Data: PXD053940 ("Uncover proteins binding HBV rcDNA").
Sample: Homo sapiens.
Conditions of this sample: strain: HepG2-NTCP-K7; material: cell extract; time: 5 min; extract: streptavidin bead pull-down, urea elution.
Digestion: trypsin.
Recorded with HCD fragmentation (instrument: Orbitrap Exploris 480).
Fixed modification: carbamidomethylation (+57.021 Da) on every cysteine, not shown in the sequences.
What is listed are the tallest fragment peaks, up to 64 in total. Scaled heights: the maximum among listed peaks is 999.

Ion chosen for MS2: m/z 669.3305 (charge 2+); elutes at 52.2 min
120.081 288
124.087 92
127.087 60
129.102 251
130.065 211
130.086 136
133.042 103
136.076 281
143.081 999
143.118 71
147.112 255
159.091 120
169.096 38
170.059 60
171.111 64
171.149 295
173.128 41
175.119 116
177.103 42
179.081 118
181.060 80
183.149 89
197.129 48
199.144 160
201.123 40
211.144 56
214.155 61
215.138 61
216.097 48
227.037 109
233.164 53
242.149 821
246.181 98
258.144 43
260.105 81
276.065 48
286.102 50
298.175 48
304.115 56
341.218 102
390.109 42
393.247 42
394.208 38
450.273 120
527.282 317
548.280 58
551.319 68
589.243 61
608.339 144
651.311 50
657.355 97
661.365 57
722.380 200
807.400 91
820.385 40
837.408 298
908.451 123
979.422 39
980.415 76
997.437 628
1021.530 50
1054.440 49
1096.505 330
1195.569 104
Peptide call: [+43.0058]-VVVCDNGTGFVK
Confidence in the match: good
Modifications: carbamylation on the N-terminus; Chemical formula: C57H92N16O19S; Matched intensity: 66%; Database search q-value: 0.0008; From protein: Actin-related protein 2 (ACTR2, P61160); Measured neutral mass: 1336.646 Da
Explained peaks:
147.112: y1
246.181: y2
393.247: y3
450.273: y4
551.319: y5
608.339: y6
722.380: y7
837.408: y8
997.437: y9
1096.505: y10
1195.569: y11
143.081: b1
242.149: b2
341.218: b3
129.102: y1-H2O
130.086: y1-NH3
820.385: y8-NH3
979.422: y9-H2O
980.415: y9-NH3
214.155: a2
171.149: int(VV-CO)
199.144: int(VV)
216.097: int(GTG)
260.105: int(VC)
276.065: int(CD)
390.109: int(CDN)
120.081: F immonium
133.042: C(cam) immonium